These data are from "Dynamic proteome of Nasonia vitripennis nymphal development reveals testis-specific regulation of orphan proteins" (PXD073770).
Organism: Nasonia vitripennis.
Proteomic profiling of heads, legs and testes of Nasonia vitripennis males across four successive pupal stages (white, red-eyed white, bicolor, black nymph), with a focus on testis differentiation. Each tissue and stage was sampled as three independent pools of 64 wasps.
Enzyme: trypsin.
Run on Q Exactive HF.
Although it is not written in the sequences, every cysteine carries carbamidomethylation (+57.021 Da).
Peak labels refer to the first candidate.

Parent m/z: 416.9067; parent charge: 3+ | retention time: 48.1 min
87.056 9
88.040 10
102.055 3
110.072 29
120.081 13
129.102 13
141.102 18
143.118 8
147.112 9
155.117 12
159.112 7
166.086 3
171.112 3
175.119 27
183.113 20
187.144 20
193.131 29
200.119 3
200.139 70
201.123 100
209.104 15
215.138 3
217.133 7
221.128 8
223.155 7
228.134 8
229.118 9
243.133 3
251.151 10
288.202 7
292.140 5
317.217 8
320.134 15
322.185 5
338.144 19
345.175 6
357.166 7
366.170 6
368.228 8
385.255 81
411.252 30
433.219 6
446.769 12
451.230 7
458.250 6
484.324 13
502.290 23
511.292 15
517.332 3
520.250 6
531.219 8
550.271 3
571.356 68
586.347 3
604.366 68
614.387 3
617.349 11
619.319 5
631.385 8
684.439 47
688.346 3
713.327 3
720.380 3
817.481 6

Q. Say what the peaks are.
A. [(175.119, "y1"), (288.202, "y2"), (385.255, "y3"), (193.131, "y3++"), (484.324, "y4"), (571.356, "y5"), (684.439, "y6"), (411.252, "y7++"), (446.769, "y8++"), (511.292, "y9++"), (228.134, "b2"), (368.228, "y3-NH3"), (502.290, "y9-H2O++"), (87.056, "a1"), (200.139, "a2"), (183.113, "internal LS-H2O"), (201.123, "internal LS"), (209.104, "internal AH"), (215.138, "internal IE-CO"), (223.155, "internal HL-CO"), (243.133, "internal IE"), (251.151, "internal HL"), (320.134, "internal EAH-H2O"), (322.185, "internal AHL"), (338.144, "internal EAH"), (451.230, "internal IEAH"), (102.055, "imm E"), (110.072, "imm H")]

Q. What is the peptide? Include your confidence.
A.
1. NIEAHLSVPLR: confident, 99%